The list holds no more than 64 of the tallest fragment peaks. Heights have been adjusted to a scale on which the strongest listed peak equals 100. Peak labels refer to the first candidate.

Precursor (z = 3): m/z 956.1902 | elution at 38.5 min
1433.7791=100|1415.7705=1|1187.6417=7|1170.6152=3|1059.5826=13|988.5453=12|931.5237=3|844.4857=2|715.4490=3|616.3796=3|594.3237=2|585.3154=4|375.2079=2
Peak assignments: y10 at 1059.5826; y11 +Q at 1187.6417; y11²⁺ at 594.3237; y11-NH3 at 1170.6152; y11-H2O²⁺ at 585.3154; b18-NH3²⁺ at 988.5453
Candidate: MLNLPGVVHTLVRTM[Oxidation]QVSPELSGRSK with an M+1 precursor, very weak, 30%

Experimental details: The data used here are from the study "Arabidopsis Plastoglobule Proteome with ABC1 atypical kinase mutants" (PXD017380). Sample origin: Arabidopsis thaliana. Sample conditions: strain: Col-0; time: 2.5 weeks growth; medium: soil, 16 hour photoperiod. The peptides result from digestion with trypsin. The peptides were measured on Q Exactive.